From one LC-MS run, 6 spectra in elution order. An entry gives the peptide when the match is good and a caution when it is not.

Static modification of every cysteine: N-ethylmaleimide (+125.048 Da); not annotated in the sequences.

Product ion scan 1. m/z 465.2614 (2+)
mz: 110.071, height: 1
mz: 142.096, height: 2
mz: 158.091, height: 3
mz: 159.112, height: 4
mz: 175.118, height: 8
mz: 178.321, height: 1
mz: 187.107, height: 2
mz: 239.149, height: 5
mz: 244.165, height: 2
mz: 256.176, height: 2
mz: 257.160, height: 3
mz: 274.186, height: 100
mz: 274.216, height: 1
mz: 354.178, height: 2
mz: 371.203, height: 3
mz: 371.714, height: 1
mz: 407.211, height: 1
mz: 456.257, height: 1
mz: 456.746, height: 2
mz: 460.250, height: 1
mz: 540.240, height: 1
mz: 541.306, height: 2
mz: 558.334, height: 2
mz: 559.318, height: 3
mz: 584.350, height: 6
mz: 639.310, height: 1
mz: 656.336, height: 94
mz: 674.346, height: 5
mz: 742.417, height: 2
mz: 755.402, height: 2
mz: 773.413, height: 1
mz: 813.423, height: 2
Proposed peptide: VRDVADVR (near certain)
Modifications: none
Cleavages seen: 6 of 7
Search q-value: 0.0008
Order taken from the database: V1-R2
Assignments:
  175.12 y1
  274.19 y2
  460.25 y4
  559.32 y5
  674.35 y6
  256.18 b2
  371.20 b3
  541.31 b5
  656.34 b6
  755.40 b7
  158.09 y1-17
  257.16 y2-17
  813.42 y7-17
  407.21 y7-17(2+)
  239.15 b2-17
  354.18 b3-17
  639.31 b6-17
  456.26 precursor-18(2+)
  456.75 precursor-17(2+)

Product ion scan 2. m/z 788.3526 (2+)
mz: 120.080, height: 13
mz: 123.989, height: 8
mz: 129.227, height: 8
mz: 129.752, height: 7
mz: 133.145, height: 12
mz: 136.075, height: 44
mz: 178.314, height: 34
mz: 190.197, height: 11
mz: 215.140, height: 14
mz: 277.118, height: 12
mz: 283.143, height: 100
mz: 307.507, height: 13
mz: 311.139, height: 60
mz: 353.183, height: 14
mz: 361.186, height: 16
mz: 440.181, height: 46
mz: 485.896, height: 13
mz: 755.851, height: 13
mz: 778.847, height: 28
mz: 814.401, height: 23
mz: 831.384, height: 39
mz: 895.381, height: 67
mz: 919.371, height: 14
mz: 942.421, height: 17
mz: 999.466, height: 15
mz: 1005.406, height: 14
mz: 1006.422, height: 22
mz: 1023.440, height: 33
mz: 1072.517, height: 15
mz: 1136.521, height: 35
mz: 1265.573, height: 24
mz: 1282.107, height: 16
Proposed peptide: YFELQGM(ox)SEQEAK (very likely)
Modifications: oxidation on M7
Cleavages seen: 4 of 12
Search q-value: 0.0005
Order taken from the database: Y1-F2, G6-K13
Assignments:
  895.38 y8
  1023.44 y9
  1136.52 y10
  1265.57 y11
  311.14 b2
  440.18 b3
  831.38 y8-64
  1006.42 y9-17
  283.14 a2
  277.12 int(FE)
  120.08 imm. F
  136.08 imm. Y

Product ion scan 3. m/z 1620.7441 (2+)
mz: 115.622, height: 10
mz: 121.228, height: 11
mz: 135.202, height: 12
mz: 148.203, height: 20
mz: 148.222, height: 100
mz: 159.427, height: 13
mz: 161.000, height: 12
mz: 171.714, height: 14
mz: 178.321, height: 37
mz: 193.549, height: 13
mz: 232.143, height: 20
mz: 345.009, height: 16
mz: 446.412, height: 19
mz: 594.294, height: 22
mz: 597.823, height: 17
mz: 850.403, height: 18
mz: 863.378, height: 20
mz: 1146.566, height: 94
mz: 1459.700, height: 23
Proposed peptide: (ac)-AYQQGPAQGQQYYQQGQQPAQQQQAYGR (toss-up)
Assignments:
  232.14 y2
  594.29 y5
  850.40 y7
  1146.57 y10
  1459.70 y13

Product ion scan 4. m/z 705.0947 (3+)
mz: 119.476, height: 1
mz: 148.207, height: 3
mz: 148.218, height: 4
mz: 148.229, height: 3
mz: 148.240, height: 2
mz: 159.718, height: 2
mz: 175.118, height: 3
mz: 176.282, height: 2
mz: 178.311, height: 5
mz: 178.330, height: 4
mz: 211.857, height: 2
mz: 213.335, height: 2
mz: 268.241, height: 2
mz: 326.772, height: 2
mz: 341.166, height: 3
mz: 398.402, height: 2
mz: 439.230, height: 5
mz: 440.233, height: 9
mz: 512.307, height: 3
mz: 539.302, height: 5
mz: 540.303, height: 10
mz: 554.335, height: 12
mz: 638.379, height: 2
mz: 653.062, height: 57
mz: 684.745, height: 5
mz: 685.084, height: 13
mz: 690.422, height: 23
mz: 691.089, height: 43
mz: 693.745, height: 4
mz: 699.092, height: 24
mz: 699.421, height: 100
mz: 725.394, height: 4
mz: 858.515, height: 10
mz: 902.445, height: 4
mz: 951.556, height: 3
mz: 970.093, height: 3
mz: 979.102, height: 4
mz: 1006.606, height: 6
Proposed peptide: AGLRPTELLRPAVRPPTIR (very likely)
Modifications: none
Cleavages seen: 6 of 18
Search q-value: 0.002
Order taken from the database: A1-R4, P5-E7, P11-A12, V13-I18
Assignments:
  175.12 y1
  1006.61 y9
  858.52 y15(2+)
  725.39 b7
  951.56 b9
  554.34 b10(2+)
  638.38 b12(2+)
  970.09 b18(2+)
  699.09 precursor-18(3+)
  699.42 precursor-17(3+)

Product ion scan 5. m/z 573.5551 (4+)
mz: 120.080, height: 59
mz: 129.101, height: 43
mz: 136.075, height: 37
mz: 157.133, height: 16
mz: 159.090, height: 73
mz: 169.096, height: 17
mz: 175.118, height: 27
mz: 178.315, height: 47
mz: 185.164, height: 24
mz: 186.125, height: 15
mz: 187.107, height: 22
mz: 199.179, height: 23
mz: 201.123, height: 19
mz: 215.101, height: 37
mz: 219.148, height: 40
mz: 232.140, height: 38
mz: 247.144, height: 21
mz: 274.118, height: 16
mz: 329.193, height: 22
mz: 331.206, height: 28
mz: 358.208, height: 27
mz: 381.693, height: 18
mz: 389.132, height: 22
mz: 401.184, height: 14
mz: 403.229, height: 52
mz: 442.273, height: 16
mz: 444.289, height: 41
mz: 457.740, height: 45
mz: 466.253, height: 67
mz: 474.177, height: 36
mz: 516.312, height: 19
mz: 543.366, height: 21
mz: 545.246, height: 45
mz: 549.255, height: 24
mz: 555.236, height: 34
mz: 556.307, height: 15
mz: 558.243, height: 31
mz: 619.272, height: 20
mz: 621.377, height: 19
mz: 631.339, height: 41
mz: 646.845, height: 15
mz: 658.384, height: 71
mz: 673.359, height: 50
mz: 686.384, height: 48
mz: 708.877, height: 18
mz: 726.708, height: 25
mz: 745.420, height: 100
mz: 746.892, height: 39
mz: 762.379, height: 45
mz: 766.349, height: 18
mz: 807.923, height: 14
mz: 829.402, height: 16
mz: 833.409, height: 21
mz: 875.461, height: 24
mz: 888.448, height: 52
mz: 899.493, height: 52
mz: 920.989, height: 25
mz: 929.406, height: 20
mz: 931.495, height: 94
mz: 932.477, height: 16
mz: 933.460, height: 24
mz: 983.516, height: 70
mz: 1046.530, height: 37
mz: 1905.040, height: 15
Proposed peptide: LAEHPVDLASFKPSPADLLDR (near certain)
Modifications: none
Cleavages seen: 12 of 20
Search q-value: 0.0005
Order taken from the database: A2-H4, P5-D7, S10-F11, P13-S14, P15-A16, L19-D20
Assignments:
  175.12 y1
  403.23 y3
  516.31 y4
  631.34 y5
  983.52 y9
  556.31 y10(2+)
  673.36 y12(2+)
  708.88 y13(2+)
  920.99 y17(2+)
  726.71 y20(3+)
  762.38 b7
  381.69 b7(2+)
  875.46 b8
  746.89 b14(2+)
  888.45 b17(2+)
  157.13 a2
  120.08 imm. F

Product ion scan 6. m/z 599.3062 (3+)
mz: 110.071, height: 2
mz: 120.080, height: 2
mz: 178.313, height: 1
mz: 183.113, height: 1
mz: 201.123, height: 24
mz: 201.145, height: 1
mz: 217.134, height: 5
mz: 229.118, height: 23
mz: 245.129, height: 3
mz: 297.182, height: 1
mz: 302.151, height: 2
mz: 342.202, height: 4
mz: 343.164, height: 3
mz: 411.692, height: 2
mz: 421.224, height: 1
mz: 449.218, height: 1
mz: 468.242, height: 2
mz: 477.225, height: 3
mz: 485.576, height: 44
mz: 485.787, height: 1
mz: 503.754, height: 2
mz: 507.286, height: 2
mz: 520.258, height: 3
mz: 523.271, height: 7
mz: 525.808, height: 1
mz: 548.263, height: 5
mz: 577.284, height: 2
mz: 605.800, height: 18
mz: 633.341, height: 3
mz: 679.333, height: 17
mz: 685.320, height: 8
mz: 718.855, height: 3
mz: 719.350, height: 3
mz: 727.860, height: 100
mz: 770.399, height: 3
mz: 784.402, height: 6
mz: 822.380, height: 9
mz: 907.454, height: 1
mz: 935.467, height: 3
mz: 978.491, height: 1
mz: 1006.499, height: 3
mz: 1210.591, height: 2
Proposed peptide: DLLPFGFAIHHAGMNR (near certain)
Modifications: none
Cleavages seen: 11 of 15
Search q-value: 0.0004
Order taken from the database: D1-L2, G13-R16
Assignments:
  477.23 y4
  548.26 y5
  685.32 y6
  343.16 y6(2+)
  822.38 y7
  411.69 y7(2+)
  935.47 y8
  1006.50 y9
  503.75 y9(2+)
  577.28 y10(2+)
  1210.59 y11
  605.80 y11(2+)
  679.33 y12(2+)
  727.86 y13(2+)
  485.58 y13(3+)
  784.40 y14(2+)
  523.27 y14(3+)
  229.12 b2
  342.20 b3
  719.35 y13-17(2+)
  201.12 a2
  217.13 int(PF-28)
  245.13 int(PF)
  302.15 int(PFG)
  449.22 int(PFGF)
  520.26 int(PFGFA)
  633.34 int(PFGFAI)
  110.07 imm. H
  120.08 imm. F

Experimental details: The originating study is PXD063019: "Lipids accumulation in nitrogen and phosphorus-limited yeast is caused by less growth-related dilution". Species listed for the study: Yarrowia lipolytica and Rhodotorula toruloides. Sample conditions: strain: IFO0880; material: cells; method: label-free data-dependent acquisition, Orbitrap Fusion Lumos. Proteins were proteolysed with trypsin. Peptide fragmentation: HCD.